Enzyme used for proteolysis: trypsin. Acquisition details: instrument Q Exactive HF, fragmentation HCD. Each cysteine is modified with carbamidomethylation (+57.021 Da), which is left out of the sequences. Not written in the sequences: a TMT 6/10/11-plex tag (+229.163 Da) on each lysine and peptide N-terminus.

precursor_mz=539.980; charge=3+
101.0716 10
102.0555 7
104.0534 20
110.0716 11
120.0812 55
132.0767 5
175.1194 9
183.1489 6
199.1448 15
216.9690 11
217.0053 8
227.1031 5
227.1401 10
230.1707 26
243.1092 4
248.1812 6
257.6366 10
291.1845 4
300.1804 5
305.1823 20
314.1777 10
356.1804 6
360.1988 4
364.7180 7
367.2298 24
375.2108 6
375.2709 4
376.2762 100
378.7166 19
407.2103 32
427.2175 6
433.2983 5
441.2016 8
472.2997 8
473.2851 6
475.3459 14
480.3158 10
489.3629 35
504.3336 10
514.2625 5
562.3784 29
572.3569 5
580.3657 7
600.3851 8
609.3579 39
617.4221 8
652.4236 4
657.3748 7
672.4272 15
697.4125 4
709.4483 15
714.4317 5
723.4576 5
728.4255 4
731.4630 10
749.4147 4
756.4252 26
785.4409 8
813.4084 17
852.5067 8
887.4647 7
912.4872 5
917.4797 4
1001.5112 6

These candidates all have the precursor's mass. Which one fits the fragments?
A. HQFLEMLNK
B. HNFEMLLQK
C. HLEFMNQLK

C, that is, HLEFMNQLK.

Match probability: 0.99
Fragment ions:
mz,ion
101.07,immonium Q
102.06,immonium E
104.05,immonium M
110.07,immonium H
120.08,immonium F
230.17,intact tag
243.11,internal-NQ
305.18,b3(2+)
367.23,b1
376.28,y1
378.72,b4(2+)
480.32,b2
489.36,y2
609.36,b3
617.42,y3
714.43,y4-NH3
731.46,y4
756.43,b4
887.46,b5
1001.51,b6